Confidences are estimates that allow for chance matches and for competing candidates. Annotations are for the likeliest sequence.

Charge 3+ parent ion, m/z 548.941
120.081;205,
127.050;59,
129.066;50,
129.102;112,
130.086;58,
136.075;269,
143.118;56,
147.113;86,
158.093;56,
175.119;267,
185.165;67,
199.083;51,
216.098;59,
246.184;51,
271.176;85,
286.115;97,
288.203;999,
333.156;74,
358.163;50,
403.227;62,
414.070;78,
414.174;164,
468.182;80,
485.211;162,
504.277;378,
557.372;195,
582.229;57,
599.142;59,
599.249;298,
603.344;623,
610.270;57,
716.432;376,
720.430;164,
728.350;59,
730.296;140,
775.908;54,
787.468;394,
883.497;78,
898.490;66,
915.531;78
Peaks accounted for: 175.119 y1 +R, 288.203 y2 +L, 403.227 y3 +D, 504.277 y4 +T, 603.344 y5 +V, 716.432 y6 +L, 787.468 y7 +A, 915.531 y8 +Q, 286.115 b2 +(cam)-NN, 414.174 b3 +Q, 485.211 b4 +A, 599.249 b5 +N, 730.296 b6 +M, 158.093 y1-NH3, 271.176 y2-NH3, 898.490 y8-NH3, 468.182 b4-NH3, 582.229 b5-NH3
Putative IDs: {"(cam)-NNQANMQALVTDLR": 0.75, "another sequence or form": 0.25}
Measured neutral mass: 1643.801 Da

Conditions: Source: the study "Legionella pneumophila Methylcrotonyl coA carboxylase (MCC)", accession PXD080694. Species in the dataset: Legionella pneumophila subsp. pneumophila and Legionella pneumophila subsp. pneumophila str. Philadelphia 1. Endogenous methylcrotonyl-CoA carboxylase from Legionella pneumophila was purified by affinity chromatography and resolved by SDS-PAGE. Excised gel bands were analysed by mass spectrometry to confirm the protein components identified in the cryo-EM structure. Recorded for this sample: strain: Philadelphia 1 (ATCC 33152); extract: StrepXT affinity purification, SDS-PAGE gel band. Digestion protease: trypsin. Mass spectrometer used: Orbitrap Exploris 240.